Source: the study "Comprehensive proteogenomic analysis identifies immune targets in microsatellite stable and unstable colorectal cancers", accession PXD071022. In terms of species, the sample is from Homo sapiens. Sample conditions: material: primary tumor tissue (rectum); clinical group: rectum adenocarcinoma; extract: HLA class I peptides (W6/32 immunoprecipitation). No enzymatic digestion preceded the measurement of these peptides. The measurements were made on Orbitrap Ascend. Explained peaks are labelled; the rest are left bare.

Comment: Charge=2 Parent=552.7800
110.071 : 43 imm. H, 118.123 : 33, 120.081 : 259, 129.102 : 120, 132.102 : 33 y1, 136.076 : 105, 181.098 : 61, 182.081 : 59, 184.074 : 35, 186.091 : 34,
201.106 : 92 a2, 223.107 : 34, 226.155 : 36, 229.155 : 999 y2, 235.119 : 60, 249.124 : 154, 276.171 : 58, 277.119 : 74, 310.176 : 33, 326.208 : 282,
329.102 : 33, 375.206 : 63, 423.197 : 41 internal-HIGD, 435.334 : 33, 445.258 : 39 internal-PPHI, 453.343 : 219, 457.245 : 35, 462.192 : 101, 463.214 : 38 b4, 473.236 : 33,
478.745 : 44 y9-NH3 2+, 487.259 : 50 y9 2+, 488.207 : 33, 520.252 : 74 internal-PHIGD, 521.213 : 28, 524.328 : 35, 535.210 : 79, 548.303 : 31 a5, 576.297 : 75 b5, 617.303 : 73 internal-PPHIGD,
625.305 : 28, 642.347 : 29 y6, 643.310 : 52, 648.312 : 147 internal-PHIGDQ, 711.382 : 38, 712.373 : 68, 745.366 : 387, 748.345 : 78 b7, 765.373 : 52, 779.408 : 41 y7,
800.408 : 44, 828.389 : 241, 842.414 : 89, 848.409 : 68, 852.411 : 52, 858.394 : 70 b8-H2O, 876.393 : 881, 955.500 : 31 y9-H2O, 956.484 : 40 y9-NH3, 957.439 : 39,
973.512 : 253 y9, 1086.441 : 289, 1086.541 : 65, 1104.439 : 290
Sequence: MPPHIGDQPL
P(correct): 99%
Formula: C49H77N13O14S
Theoretical neutral mass: 1103.5434 Da
Cleavages seen: 7 of 9
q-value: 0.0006
Taxon: Homo sapiens
Neutral mass: 1103.545 Da